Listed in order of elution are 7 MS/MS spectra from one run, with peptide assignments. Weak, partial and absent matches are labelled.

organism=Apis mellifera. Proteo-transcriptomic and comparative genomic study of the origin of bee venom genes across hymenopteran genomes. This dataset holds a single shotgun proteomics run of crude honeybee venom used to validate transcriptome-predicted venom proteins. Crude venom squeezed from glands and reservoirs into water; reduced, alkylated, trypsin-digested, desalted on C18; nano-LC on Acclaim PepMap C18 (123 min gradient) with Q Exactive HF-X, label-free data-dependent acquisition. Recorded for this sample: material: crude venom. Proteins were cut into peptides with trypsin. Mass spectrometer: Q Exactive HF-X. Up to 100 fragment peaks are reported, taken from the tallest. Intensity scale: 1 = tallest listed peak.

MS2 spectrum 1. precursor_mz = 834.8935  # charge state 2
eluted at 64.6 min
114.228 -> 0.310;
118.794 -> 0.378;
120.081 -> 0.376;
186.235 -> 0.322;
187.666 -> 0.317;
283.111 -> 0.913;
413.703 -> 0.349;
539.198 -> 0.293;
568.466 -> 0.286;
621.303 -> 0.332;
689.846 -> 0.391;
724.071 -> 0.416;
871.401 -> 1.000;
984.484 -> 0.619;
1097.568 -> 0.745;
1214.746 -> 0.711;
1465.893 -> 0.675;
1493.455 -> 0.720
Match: M(+15.99)YFNLIDTK(+57.02)C(+57.02)YK
Confidence: long shot, 25%
Other candidates: M(+15.99)YFNLID(+57.02)TKC(+57.02)YK (long shot, 15%)
The peaks do not settle the modification site.
Measured neutral mass: 1667.772 Da
Fragment assignments for the first candidate: [(120.081, "imm. F"), (283.111, "a2"), (621.303, "b5-CH4SO"), (871.401, "y6"), (984.484, "y7"), (1097.568, "y8")]

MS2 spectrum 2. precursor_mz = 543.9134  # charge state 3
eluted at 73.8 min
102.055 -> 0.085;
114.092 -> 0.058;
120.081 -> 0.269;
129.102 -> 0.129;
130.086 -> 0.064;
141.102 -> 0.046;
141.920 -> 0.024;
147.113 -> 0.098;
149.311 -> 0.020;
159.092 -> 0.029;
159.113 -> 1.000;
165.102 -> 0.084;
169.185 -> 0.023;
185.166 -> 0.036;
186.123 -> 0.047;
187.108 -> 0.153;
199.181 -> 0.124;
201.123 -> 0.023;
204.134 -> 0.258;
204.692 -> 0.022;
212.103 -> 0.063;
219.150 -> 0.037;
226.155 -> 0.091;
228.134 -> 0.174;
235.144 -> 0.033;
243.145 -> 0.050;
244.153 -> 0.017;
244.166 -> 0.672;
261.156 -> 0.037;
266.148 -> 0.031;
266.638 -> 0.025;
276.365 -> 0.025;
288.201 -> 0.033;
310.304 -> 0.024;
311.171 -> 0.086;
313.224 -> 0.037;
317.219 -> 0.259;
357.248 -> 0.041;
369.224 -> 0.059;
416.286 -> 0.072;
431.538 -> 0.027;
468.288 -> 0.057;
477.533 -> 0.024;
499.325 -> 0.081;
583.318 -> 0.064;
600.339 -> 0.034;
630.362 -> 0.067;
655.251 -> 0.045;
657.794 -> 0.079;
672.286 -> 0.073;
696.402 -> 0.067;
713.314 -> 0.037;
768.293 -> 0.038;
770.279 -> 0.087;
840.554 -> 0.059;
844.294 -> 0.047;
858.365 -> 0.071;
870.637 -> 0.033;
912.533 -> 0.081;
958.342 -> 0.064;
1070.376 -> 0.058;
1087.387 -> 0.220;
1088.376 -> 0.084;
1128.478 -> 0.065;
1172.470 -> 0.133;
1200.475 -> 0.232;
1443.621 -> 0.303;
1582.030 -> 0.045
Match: SVESVEDFDNEIPK, carrying a sodium ion in place of a proton (+21.982 Da) at an undetermined site
Confidence: very likely, 90%
Measured neutral mass: 1628.718 Da
Fragment assignments: [(102.055, "imm. E"), (120.081, "imm. F"), (129.102, "y1-H2O"), (130.086, "y1-NH3"), (147.113, "y1"), (159.113, "a2"), (187.108, "b2"), (226.155, "y2-H2O"), (244.166, "y2"), (357.248, "y3"), (468.288, "y4-H2O"), (600.339, "y5"), (657.794, "y11^2"), (713.314, "y12-H2O^2"), (768.293, "b7"), (1128.478, "y9"), (1443.621, "y12")]

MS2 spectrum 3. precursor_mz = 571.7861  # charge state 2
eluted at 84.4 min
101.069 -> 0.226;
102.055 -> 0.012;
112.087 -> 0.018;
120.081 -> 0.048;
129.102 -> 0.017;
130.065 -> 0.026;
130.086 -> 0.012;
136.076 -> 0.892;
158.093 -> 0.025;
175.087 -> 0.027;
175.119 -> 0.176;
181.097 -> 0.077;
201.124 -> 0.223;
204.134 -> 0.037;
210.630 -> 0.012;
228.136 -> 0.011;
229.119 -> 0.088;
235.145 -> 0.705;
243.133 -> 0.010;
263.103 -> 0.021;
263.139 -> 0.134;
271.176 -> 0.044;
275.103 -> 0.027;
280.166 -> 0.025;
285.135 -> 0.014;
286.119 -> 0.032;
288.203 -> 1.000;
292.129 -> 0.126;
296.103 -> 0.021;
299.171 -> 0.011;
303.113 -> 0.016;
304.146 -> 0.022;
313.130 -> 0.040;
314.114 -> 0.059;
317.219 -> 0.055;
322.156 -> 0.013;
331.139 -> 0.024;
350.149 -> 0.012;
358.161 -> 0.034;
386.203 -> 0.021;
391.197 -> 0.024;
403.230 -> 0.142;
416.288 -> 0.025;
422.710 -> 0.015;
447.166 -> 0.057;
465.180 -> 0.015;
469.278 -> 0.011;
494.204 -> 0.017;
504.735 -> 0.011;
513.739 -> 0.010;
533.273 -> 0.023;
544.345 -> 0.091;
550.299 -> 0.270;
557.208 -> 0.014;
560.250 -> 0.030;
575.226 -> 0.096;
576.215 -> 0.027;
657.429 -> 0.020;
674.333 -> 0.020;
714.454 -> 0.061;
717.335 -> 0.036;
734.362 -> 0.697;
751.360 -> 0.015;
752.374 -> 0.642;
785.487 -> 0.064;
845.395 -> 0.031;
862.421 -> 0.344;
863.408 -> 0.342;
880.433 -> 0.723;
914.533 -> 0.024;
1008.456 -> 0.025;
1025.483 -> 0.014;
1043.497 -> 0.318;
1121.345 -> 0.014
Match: VYQW(+15.99)FDLR
Confidence: very likely, 90%
Formula: C55H75N13O14
Mass error: +1.8 ppm
Bond coverage: 7 of 7
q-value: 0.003
Measured neutral mass: 1141.558 Da
Fragment assignments: [(112.087, "imm. R-NH3"), (120.081, "imm. F"), (136.076, "imm. Y"), (158.093, "y1-NH3"), (175.119, "y1"), (201.124, "DL-CO internal"), (229.119, "DL internal"), (235.145, "a2"), (263.103, "FD internal"), (263.139, "b2"), (271.176, "y2-NH3"), (288.203, "y2"), (292.129, "YQ internal"), (322.156, "W(+15.99)F-CO internal"), (331.139, "QW(+15.99) internal"), (350.149, "W(+15.99)F internal"), (386.203, "y3-NH3"), (391.197, "b3"), (403.230, "y3"), (465.180, "W(+15.99)FD internal"), (494.204, "YQW(+15.99) internal"), (513.739, "y7-NH3^2"), (533.273, "y4-NH3"), (550.299, "y4"), (734.362, "y5-H2O"), (752.374, "y5"), (862.421, "y6-H2O"), (863.408, "y6-NH3"), (880.433, "y6"), (1025.483, "y7-H2O"), (1043.497, "y7")]

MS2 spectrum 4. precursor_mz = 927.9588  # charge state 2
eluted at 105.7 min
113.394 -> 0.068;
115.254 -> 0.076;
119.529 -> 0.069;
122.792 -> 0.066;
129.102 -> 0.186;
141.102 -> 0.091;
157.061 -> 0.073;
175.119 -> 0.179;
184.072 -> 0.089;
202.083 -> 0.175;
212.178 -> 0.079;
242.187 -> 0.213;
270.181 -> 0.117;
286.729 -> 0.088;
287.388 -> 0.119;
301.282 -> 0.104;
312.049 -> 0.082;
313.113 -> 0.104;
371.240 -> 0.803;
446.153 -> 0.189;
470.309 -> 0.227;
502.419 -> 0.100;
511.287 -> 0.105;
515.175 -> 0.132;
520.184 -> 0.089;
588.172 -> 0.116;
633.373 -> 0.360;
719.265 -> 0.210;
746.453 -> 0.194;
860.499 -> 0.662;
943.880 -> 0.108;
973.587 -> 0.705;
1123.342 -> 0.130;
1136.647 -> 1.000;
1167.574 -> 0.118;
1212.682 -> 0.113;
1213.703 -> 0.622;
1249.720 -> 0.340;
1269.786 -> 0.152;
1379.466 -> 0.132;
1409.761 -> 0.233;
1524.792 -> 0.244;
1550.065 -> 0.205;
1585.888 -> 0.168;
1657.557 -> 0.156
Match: (+57.02)-GSEDC(+57.02)LYINIYVPVR
Confidence: likely, 65%
Measured neutral mass: 1853.903 Da
Fragment assignments: [(175.119, "y1"), (184.072, "b2-H2O"), (202.083, "b2"), (313.113, "b3-H2O"), (371.240, "y3"), (446.153, "b4"), (470.309, "y4"), (588.172, "b5-H2O"), (633.373, "y5"), (719.265, "b6"), (746.453, "y6"), (860.499, "y7"), (973.587, "y8"), (1136.647, "y9"), (1249.720, "y10"), (1409.761, "y11"), (1524.792, "y12")]

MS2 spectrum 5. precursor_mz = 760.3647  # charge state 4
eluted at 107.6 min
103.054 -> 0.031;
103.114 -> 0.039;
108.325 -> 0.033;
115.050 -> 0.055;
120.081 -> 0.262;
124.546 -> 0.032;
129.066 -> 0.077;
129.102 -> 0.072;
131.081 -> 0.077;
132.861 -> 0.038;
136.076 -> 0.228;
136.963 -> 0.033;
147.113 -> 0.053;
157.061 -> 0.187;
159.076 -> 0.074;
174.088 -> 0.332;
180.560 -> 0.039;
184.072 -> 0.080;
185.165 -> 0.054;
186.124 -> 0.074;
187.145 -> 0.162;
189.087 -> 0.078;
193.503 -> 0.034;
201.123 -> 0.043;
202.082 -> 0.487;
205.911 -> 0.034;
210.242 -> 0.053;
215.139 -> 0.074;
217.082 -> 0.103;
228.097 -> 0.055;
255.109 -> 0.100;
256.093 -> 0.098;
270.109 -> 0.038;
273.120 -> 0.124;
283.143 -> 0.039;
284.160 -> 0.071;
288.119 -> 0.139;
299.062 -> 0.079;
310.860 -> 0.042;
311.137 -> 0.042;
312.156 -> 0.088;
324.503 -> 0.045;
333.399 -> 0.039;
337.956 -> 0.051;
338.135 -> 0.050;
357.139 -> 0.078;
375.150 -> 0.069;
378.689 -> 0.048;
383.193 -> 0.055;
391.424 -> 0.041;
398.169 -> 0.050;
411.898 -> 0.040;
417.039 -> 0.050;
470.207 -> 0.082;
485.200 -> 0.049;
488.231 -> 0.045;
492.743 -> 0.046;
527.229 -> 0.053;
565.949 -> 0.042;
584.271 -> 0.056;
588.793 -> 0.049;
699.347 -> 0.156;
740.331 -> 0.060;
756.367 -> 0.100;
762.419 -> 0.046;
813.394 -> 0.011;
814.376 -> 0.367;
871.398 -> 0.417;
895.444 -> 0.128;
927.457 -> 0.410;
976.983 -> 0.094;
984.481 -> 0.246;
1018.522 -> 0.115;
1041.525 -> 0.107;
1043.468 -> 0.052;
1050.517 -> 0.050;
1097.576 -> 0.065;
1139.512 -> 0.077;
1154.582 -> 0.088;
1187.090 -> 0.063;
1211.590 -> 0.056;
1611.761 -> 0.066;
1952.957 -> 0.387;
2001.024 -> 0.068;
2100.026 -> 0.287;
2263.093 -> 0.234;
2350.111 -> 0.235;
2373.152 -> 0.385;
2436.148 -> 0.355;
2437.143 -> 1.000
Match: NSADTISSYFVGKM(+15.99)YFNLIDTK(+57.02)C(+57.02)YK
Confidence: toss-up, 50%
Other candidates: NSADTISSYFVGKM(+15.99)YFNLID(+57.02)TKC(+57.02)YK (long shot, 15%)
The peaks do not settle the modification site.
Measured neutral mass: 3037.430 Da
Fragment assignments for the first candidate: [(120.081, "imm. F"), (129.102, "y1-H2O"), (131.081, "SA-CO internal"), (136.076, "imm. Y"), (147.113, "y1"), (159.076, "SA internal"), (174.088, "a2"), (184.072, "b2-H2O"), (186.124, "GK internal"), (187.145, "TI-CO internal"), (189.087, "DT-CO internal"), (201.123, "IS internal"), (202.082, "b2"), (215.139, "TI internal"), (217.082, "DT internal"), (255.109, "b3-H2O"), (256.093, "b3-NH3"), (270.109, "ADT-H2O internal"), (273.120, "b3"), (283.143, "YF-CO internal"), (288.119, "ADT internal"), (311.137, "YF internal"), (338.135, "SSY internal"), (375.150, "SADT internal"), (378.689, "y5^2"), (398.169, "SYF internal"), (470.207, "y3"), (485.200, "SSYF internal"), (492.743, "y7^2"), (584.271, "b6-H2O"), (756.367, "y5"), (871.398, "y6"), (895.444, "y14-CH4SO^2"), (927.457, "y14^2"), (976.983, "y15^2"), (984.481, "y7"), (1018.522, "y16-CH4SO^2"), (1050.517, "y16^2"), (1952.957, "y15"), (2100.026, "y16"), (2263.093, "y17"), (2350.111, "y18"), (2373.152, "y19-CH4SO"), (2437.143, "y19")]

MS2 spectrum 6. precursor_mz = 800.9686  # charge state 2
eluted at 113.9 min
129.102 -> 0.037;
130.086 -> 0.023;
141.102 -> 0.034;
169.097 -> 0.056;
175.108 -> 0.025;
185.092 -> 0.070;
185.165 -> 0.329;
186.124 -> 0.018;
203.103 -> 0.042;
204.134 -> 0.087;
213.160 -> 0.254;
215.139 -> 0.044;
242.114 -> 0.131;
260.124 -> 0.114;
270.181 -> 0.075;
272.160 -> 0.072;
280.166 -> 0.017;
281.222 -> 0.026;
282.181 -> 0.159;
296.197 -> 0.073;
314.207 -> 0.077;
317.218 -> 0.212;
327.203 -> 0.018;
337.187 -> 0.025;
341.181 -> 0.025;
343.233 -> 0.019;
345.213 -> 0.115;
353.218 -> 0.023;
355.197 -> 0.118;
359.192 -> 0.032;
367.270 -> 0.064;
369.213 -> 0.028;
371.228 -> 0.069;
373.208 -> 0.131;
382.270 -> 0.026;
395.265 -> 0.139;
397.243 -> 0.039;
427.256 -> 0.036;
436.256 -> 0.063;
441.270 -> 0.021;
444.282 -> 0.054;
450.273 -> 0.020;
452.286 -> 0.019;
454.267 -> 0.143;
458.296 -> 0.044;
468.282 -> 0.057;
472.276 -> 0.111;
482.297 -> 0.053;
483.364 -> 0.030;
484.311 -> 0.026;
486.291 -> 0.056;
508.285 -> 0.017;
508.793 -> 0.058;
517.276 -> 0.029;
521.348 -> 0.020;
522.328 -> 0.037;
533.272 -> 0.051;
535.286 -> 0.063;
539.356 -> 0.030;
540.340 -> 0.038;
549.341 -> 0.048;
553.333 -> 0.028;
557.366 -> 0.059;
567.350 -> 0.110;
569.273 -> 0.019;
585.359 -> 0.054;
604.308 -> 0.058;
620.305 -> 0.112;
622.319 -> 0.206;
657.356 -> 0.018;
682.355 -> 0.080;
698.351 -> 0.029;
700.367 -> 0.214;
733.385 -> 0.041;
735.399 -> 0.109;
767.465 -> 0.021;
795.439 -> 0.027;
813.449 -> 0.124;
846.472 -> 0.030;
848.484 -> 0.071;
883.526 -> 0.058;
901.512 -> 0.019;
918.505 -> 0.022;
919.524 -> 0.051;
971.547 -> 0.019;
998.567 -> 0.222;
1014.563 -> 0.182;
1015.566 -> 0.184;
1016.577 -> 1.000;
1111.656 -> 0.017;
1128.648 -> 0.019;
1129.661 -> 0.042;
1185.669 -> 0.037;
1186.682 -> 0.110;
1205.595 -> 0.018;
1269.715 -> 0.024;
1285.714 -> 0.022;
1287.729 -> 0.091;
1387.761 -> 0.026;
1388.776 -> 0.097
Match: no confident match
Measured neutral mass: 1599.923 Da

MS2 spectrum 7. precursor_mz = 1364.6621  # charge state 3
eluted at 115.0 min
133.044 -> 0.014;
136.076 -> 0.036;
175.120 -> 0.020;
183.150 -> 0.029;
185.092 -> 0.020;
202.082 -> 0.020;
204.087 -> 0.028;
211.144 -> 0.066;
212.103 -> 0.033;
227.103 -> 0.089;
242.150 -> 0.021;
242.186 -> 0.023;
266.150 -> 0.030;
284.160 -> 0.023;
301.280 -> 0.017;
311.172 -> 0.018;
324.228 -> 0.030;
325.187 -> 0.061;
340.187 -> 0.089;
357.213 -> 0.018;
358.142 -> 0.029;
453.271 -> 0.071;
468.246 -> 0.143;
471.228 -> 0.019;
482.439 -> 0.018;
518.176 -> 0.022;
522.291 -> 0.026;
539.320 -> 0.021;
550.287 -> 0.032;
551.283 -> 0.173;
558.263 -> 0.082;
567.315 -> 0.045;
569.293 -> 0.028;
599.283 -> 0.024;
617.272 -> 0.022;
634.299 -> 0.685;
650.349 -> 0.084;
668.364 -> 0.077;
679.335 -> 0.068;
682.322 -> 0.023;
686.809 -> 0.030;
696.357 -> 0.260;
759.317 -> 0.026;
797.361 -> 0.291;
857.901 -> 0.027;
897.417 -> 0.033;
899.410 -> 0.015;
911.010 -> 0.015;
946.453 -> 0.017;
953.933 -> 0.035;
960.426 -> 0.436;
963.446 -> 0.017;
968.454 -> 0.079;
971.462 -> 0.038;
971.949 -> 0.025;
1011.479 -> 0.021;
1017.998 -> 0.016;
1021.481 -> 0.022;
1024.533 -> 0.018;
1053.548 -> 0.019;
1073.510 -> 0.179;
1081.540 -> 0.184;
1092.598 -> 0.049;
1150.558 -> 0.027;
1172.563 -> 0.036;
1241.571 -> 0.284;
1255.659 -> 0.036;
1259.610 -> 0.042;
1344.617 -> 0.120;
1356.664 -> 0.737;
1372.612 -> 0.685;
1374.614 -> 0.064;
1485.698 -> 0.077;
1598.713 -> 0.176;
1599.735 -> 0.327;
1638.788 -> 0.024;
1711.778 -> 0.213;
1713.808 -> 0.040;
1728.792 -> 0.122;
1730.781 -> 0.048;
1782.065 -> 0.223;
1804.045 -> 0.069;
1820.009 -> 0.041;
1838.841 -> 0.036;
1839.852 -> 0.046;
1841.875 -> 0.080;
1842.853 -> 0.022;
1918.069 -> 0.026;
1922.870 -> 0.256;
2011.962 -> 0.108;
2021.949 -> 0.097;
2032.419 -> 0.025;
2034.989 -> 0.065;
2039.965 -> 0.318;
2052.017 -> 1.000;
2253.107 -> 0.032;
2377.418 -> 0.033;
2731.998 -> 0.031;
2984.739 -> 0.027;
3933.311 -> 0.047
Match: SNAERPNQALC(+57.02)MPELQTVPLLENEPSVIYYPTC(+57.02)TR via the M+1 peak
Confidence: near certain, 99%
Formula: C176H280N48O58S3
Bond coverage: 22 of 34
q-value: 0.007
Source protein: Uncharacterized protein LOC408666 (408666, A0A7M7M3X6)
Measured neutral mass: 4090.964 Da (M+1 peak)
Fragment assignments: [(133.044, "imm. C(cam)"), (136.076, "imm. Y"), (175.120, "y1"), (183.150, "PL-CO internal"), (185.092, "PS internal"), (202.082, "b2"), (211.144, "PL internal"), (212.103, "PN internal"), (227.103, "PE internal"), (242.150, "LQ internal"), (266.150, "PSV-H2O internal"), (284.160, "PSV internal"), (324.228, "PLL internal"), (340.187, "PEL internal"), (358.142, "MPE internal"), (453.271, "PLLE internal"), (468.246, "PELQ internal"), (471.228, "NAER internal"), (518.176, "C(+57.02)MPE internal"), (558.263, "b5"), (567.315, "PLLEN internal"), (569.293, "PELQT internal"), (617.272, "y5-NH3"), (634.299, "y5"), (668.364, "PELQTV internal"), (686.809, "b12^2"), (696.357, "PLLENE internal"), (797.361, "y6"), (897.417, "b8"), (960.426, "y7"), (968.454, "b9"), (1011.479, "b18-H2O^2"), (1017.998, "y17-NH3^2"), (1053.548, "a10"), (1073.510, "y8"), (1081.540, "b10"), (1241.571, "b11"), (1259.610, "y10"), (1344.617, "a12"), (1356.664, "y11"), (1372.612, "b12"), (1485.698, "y12"), (1598.713, "b14"), (1599.735, "y13"), (1711.778, "b15"), (1728.792, "y14"), (1839.852, "b16"), (1841.875, "y15"), (1922.870, "b17-H2O"), (2011.962, "a18"), (2021.949, "b18-H2O"), (2034.989, "y17-NH3"), (2039.965, "b18"), (2052.017, "y17")]